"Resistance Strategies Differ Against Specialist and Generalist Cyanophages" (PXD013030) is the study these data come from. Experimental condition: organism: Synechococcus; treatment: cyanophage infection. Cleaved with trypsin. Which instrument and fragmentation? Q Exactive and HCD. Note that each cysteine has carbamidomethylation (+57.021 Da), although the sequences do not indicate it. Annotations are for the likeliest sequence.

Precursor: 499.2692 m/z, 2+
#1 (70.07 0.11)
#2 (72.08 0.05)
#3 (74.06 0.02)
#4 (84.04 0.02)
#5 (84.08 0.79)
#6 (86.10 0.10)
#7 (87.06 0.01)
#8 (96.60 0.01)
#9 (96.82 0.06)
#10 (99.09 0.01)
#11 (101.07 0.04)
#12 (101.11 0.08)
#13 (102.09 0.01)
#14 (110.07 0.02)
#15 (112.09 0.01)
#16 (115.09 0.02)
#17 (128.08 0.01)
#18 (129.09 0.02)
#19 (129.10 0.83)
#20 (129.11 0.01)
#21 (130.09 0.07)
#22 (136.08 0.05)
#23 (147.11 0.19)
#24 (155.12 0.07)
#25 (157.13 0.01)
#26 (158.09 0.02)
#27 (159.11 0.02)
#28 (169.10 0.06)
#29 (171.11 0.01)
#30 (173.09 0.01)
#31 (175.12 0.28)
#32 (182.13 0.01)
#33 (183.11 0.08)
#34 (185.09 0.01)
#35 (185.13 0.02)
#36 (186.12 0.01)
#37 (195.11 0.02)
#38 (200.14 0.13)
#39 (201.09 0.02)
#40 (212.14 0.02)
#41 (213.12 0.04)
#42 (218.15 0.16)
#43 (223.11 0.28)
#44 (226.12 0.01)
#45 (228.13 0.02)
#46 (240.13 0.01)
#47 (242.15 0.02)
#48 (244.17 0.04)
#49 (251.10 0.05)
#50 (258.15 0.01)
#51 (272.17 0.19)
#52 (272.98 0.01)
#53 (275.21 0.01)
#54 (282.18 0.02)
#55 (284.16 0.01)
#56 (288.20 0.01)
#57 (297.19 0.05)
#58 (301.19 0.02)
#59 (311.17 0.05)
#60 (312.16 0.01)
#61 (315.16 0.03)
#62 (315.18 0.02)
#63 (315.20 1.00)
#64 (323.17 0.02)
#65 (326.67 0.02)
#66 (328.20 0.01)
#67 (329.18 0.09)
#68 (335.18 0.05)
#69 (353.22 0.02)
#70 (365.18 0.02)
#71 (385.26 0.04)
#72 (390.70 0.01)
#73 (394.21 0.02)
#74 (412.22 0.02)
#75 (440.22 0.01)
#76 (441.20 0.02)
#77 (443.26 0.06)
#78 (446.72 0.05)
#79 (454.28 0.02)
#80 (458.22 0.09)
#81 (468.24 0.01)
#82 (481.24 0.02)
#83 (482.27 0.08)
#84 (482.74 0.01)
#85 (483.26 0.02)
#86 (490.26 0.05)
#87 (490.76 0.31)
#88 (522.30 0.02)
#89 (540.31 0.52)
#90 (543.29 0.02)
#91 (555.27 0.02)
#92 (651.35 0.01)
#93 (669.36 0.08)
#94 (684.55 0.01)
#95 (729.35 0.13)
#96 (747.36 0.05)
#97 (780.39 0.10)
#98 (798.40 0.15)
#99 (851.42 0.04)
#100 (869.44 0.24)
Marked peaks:
147.11 → y1 +K
218.15 → y2 +A
443.26 → y4 +PQ
540.31 → y5 +P
669.36 → y6 +E
335.18 → y6(2+)
798.40 → y7 +E
869.44 → y8 +A
200.14 → b2 +KA
329.18 → b3 +E
458.22 → b4 +E
555.27 → b5 +P
326.67 → b6(2+) +P
780.39 → b7 +Q
390.70 → b7(2+)
851.42 → b8 +A
129.10 → y1-18
130.09 → y1-17
328.20 → y3-18
651.35 → y6-18
182.13 → b2-18
183.11 → b2-17
311.17 → b3-18
312.16 → b3-17
440.22 → b4-18
441.20 → b4-17
101.11 → a1
301.19 → a3
490.26 → p-18(2+)
490.76 → p-17(2+)
323.17 → internal PPQ
394.21 → internal PPQA
70.07 → immonium P
84.04 → immonium E-18
84.08 → immonium K-17
101.07 → immonium Q
Match: KAEEPPQAK
Match confidence: 99%
Other contenders: none close
Elemental formula: C43H72N12O15; Error: -0.2 ppm; Matched intensity: 57%; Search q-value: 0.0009; Specificity: one end was not made by the enzyme; Order taken from the database: none